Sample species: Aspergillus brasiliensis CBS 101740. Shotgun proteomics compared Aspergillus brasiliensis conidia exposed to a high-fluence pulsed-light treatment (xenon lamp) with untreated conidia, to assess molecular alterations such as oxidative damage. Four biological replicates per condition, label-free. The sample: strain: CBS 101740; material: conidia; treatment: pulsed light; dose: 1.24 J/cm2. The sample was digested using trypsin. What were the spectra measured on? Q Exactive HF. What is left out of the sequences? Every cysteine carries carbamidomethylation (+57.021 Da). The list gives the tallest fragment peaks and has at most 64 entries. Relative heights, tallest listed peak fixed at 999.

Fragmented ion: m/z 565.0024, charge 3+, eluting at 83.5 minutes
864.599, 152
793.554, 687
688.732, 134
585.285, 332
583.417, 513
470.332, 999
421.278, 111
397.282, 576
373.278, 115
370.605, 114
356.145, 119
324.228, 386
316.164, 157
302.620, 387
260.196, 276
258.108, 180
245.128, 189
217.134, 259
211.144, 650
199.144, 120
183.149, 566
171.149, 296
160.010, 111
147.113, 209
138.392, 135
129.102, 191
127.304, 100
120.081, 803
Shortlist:
- VVQEEPFAPILPLLK (very strong, 99%)
PTMs: none; Precursor error: -0.5 ppm; Bonds covered: 9 of 14; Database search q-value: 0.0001; Measured neutral mass: 1691.985 Da
Fragment matches: 147.11 -> y1, 260.20 -> y2, 373.28 -> y3, 470.33 -> y4, 583.42 -> y5, 793.55 -> y7, 397.28 -> y7++, 864.60 -> y8, 199.14 -> b2, 585.29 -> b5, 129.10 -> y1-H2O, 171.15 -> a2, 183.15 -> internal-PI-CO, 211.14 -> internal-PI, 217.13 -> internal-PF-CO, 245.13 -> internal-PF, 258.11 -> internal-QE, 316.16 -> internal-PFA, 324.23 -> internal-PIL, 356.15 -> internal-EEP, 421.28 -> internal-PILP, 120.08 -> imm F